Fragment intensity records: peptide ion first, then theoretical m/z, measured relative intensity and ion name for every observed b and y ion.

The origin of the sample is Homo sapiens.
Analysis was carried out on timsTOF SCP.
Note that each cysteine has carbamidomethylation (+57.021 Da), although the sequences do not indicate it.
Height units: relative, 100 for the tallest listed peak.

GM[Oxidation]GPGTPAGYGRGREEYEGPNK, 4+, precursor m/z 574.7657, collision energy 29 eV
205.06; 35 (b2),
415.23; 78 (y4),
588.27; 36 (b13++),
806.38; 88 (y14++),
890.42; 66 (y16++),
969.46; 100 (y18++)

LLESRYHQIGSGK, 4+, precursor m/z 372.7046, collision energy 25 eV
291.17; 66 (y3),
295.17; 88 (y6++),
348.19; 70 (y4),
443.25; 6 (b4),
445.23; 100 (y8++),
461.27; 79 (y5),
514.27; 68 (b8++),
566.80; 28 (y10++),
589.33; 52 (y6),
599.35; 35 (b5),
631.32; 72 (y11++),
889.45; 41 (y8)

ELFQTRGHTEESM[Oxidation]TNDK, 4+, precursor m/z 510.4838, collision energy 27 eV
262.14; 63 (y2),
376.18; 87 (y3),
477.23; 100 (y4),
485.20; 57 (y8++),
518.26; 76 (b4),
604.25; 18 (y10++),
624.27; 47 (y5),
711.30; 65 (y6),
840.34; 49 (y7)

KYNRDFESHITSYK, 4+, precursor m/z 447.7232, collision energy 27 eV
292.17; 39 (b2),
310.18; 41 (y2),
397.21; 48 (y3),
412.71; 9 (b6++),
418.22; 44 (y7++),
477.23; 48 (b7++),
498.26; 100 (y4),
562.31; 34 (b4),
589.27; 46 (b9++),
611.34; 50 (y5),
645.81; 44 (b10++),
677.34; 42 (b5),
696.34; 40 (b11++),
739.85; 36 (b12++),
824.40; 27 (b6),
835.43; 23 (y7),
1040.48; 20 (b8)

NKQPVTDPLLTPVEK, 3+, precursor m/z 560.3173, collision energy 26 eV
243.15; 20 (b2),
334.69; 9 (b6++),
343.71; 21 (y6++),
371.20; 50 (b3),
375.22; 25 (y3),
392.20; 42 (b7++),
400.25; 30 (y7++),
440.73; 27 (b8++),
448.78; 100 (y8++),
468.26; 28 (b4),
472.28; 26 (y4),
497.27; 51 (b9++),
506.29; 40 (y9++),
553.81; 34 (b10++),
567.32; 25 (b5),
573.32; 61 (y5),
654.87; 32 (y12++),
668.37; 32 (b6),
686.41; 43 (y6),
702.40; 26 (b13++),
718.90; 36 (y13++),
783.40; 35 (b7),
799.49; 27 (y7),
880.45; 7 (b8),
896.55; 22 (y8),
993.54; 24 (b9),
1011.57; 19 (y9),
1112.62; 17 (y10)

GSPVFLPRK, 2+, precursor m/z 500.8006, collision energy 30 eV
341.18; 51 (b4),
400.27; 66 (y3),
488.25; 63 (b5),
513.35; 49 (y4),
601.33; 94 (b6),
660.42; 100 (y5),
759.49; 60 (y6),
856.54; 41 (y7)

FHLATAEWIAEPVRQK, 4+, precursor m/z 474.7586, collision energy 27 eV
285.13; 45 (b2),
314.20; 80 (y5++),
414.24; 99 (y7++),
469.26; 67 (b4),
470.78; 81 (y8++),
530.34; 56 (y4),
563.82; 77 (y9++),
627.39; 88 (y5),
628.34; 41 (y10++),
641.34; 56 (b6),
756.44; 20 (y6),
827.47; 100 (y7)

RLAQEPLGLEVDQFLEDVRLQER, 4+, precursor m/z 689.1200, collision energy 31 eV
235.15; 74 (b4++),
299.67; 55 (b5++),
341.23; 51 (b3),
348.20; 24 (b6++),
404.74; 100 (b7++),
433.25; 80 (b8++),
469.29; 42 (b4),
489.79; 88 (b9++),
522.78; 95 (y8++),
554.31; 63 (b10++),
579.32; 17 (y9++),
598.33; 50 (b5),
603.85; 67 (b11++),
652.85; 62 (y10++),
695.38; 65 (b6),
716.88; 54 (y11++),
774.39; 64 (y12++),
800.47; 35 (y6),
808.47; 24 (b7),
823.93; 69 (y13++),
865.49; 29 (b8),
888.45; 60 (y14++),
973.50; 25 (y16++),
978.57; 16 (b9),
1078.57; 54 (y18++),
1225.66; 5 (b21++),
1646.85; 5 (y13)

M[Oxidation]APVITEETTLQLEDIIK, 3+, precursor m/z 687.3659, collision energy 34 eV
415.20; 100 (b4),
528.29; 73 (b5),
730.43; 36 (y6),
758.38; 8 (b7),
858.49; 62 (y7),
887.42; 59 (b8),
971.58; 62 (y8)

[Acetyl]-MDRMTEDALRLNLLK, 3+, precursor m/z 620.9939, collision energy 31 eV
260.20; 64 (y2),
470.82; 70 (y8++),
576.23; 40 (b4),
592.85; 88 (y10++),
600.41; 49 (y5),
631.29; 76 (b10++),
677.27; 65 (b5),
744.85; 100 (b12++),
756.51; 52 (y6),
801.39; 50 (b13++),
806.32; 34 (b6),
857.93; 70 (b14++),
921.34; 48 (b7),
992.38; 59 (b8),
1416.79; 6 (y12)

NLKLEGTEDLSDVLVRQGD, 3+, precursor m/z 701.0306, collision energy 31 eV
356.23; 54 (b3),
443.24; 100 (b8++),
469.31; 29 (b4),
475.23; 56 (y4),
494.76; 40 (y9++),
500.75; 61 (b9++),
557.29; 33 (b10++),
574.29; 61 (y5),
598.36; 47 (b5),
600.81; 52 (b11++),
655.38; 42 (b6),
658.32; 96 (b12++),
687.38; 41 (y6),
707.86; 44 (b13++),
756.43; 30 (b7),
764.40; 36 (b14++),
786.45; 47 (y7),
873.43; 45 (y16++),
885.47; 46 (b8),
891.98; 47 (b16++),
901.47; 76 (y8),
937.48; 15 (y17++),
956.01; 45 (b17++),
988.51; 56 (y9),
1000.49; 56 (b9)

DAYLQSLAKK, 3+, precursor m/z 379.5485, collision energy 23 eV
275.21; 78 (y2),
337.71; 100 (y6++),
346.24; 74 (y3),
459.33; 7 (y4),
463.22; 34 (b4),
475.79; 75 (y8++),
546.36; 70 (y5),
674.42; 65 (y6),
787.50; 53 (y7)